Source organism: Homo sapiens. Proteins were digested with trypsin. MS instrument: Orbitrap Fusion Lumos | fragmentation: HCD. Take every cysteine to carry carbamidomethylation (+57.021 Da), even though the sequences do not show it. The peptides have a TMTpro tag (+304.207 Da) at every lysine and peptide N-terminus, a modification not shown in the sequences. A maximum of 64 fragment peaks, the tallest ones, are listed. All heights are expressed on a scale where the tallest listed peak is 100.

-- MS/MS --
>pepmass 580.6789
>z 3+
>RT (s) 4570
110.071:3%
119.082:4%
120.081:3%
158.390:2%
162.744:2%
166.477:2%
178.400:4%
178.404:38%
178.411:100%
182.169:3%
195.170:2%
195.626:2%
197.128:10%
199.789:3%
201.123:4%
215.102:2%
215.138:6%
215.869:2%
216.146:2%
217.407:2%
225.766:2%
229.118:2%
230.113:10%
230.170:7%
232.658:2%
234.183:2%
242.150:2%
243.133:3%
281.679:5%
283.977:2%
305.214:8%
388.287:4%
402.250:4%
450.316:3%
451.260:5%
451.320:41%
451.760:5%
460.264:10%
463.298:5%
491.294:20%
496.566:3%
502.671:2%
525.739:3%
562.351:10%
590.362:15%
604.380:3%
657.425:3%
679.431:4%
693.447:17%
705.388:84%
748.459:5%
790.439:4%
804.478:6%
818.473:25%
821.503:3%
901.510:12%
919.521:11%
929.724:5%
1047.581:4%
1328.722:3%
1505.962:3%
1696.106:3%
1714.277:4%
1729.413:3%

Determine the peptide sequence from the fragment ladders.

The neutral mass calculated from the precursor m/z 580.6789 and charge 3+ is 1739.015 Da.

Reading from the C-terminal end, the y series starts at water plus a proton (19.018):
y1 451.320: +432.302 = K(+304.21)
y3 693.447: +242.127 = possibly E + L/I (order not shown)
y4 821.503: +128.056 = Q
Going from the last y ion to the whole peptide (MH+): 918.52 = unidentified residues

b series, N-terminal end first, starting from the mass of a proton (1.007):
b1 491.294: +490.287 = W with the terminal +304.21
b2 590.362: +99.068 = V
b3 705.388: +115.026 = D
b4 818.473: +113.085 = L/I
b5 919.521: +101.048 = T
b6 1047.581: +128.060 = Q
Step from the last b ion to MH+ less water: 674.43 = unidentified residues

From these steps alone: WVDLTQ[gap 242.127]K. L stands for leucine or isoleucine, which have the same mass.

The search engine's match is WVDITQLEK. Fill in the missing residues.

LE weighs 242.127, for the gap of 242.127.
Peptide mass: 1739.011 Da (calculated).

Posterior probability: 0.99
Matched peaks:
197.128	internal IT-H2O
201.123	internal DI-CO
215.102	internal VD
215.138	internal IT
229.118	internal DI
230.113	internal TQ
242.150	internal QL
243.133	internal LE
281.679	y2-H2O++
305.214	tag ion
402.250	y4-H2O++
451.320	y1
463.298	a1
491.294	b1
562.351	y2-H2O
590.362	b2
693.447	y3
705.388	b3
804.478	y4-NH3
818.473	b4
821.503	y4
901.510	b5-H2O
919.521	b5
1047.581	b6